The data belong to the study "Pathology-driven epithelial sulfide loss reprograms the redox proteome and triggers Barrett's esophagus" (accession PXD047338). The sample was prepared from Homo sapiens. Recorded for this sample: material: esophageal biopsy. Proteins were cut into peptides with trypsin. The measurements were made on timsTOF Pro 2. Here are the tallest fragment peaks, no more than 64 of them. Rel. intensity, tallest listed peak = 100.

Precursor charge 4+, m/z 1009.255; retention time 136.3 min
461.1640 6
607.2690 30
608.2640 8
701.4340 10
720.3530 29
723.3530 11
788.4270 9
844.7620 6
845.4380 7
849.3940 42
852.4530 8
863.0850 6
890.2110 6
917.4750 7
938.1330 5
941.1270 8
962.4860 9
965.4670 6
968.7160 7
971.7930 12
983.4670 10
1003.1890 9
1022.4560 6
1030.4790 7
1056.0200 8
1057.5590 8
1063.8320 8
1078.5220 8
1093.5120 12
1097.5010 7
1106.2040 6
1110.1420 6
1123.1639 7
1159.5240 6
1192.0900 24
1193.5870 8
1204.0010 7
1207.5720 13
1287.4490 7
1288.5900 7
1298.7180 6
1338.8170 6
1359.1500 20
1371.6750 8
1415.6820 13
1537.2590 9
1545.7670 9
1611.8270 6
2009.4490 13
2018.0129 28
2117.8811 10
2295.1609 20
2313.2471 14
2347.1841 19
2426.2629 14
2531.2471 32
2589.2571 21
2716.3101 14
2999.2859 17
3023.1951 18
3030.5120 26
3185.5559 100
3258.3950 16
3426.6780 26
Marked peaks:
- 3185.5559: b_29+
- 849.3940: y_7+
- 607.2690: y_5+
- 720.3530: y_6+
- 1192.0900: b_22++
- 1359.1500: y_23++
- 2716.3101: b_25+
- 701.4340: b_7+
- 962.4860: y_8+
- 863.0850: b_24+++
Best candidate: KVFVGGLSPDTSEEQIKEYFGAFGEIENIELPM(ox)DTK
ID confidence: 90%
Calculated monoisotopic mass: 4032.9554 Da | Share of listed intensity explained: 33% | Bonds covered: 9 of 35 | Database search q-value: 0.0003 | Species: Homo sapiens | Observed mass: 4032.991 Da | Residues the ladder does not order: K1-L7, S8-E13, E14-A22, F23-G24, I26-N28, P32-K36